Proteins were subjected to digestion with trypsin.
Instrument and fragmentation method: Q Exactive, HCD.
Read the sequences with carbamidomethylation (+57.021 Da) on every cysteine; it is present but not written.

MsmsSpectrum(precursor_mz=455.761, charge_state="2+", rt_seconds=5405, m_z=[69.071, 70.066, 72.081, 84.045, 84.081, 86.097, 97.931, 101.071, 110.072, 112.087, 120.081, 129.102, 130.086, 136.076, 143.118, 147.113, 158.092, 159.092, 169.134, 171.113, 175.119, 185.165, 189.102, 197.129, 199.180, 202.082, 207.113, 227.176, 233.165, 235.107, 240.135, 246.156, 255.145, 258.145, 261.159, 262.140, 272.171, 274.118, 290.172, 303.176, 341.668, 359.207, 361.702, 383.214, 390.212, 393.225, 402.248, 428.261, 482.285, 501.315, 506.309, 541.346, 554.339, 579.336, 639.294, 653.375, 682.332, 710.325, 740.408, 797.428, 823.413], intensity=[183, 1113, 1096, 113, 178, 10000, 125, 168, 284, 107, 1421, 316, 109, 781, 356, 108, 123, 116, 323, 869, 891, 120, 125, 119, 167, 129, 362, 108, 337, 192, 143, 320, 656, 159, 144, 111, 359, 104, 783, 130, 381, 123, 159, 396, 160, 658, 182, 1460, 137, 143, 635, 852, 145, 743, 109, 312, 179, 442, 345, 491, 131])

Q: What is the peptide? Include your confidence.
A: LGSFLFAR (99%)

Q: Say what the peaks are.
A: 86.10: imm. L/I, 112.09: imm. R-NH3, 120.08: imm. F, 143.12: a2, 158.09: y1-NH3, 171.11: b2, 175.12: y1, 207.11: int. SF-CO, 233.17: int. FL-CO, 235.11: int. SF, 240.14: b3-H2O, 246.16: y2, 258.15: b3, 261.16: int. FL, 361.70: y6-H2O 2+, 390.21: y7-H2O 2+, 393.23: y3, 506.31: y4, 653.38: y5, 740.41: y6, 797.43: y7

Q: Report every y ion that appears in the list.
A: y1, y2, y3, y4, y5, y6 and y7.